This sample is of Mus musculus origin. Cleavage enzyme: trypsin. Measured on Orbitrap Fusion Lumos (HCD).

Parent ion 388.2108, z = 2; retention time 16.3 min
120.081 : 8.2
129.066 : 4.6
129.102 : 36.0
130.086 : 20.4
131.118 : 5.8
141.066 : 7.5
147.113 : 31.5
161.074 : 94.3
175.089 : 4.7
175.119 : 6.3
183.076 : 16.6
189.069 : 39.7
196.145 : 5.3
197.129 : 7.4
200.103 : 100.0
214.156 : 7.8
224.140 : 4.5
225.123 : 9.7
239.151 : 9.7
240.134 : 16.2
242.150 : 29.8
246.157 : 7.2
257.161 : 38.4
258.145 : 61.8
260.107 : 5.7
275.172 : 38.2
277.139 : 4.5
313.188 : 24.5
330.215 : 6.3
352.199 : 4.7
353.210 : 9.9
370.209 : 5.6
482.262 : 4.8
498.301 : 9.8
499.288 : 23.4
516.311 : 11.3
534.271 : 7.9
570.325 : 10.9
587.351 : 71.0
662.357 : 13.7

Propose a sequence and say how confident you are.
QIAGMQK - 90%

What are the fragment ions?
y2-NH3: 258.145
y2-H2O: 257.161
y2: 275.172
y1-H2O: 129.102
y1: 147.113
b2: 242.150
b3: 313.188
y1-NH3: 130.086
b2-NH3: 225.123
y5: 534.271
a2: 214.156
int(AGM): 260.107
b4: 370.209
b4-H2O: 352.199
b2-H2O: 224.140

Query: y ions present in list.
y1, y2 and y5.

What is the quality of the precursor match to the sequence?
Calc. m/z 388.2102, error +1.6 ppm.

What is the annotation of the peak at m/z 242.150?
m/z 242.150 is b2: the first 2 residues (QI), charge 1+.

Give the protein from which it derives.
PTB domain-containing engulfment adapter protein 1 (Gulp1, Q8K2A1), residues 165 to 171.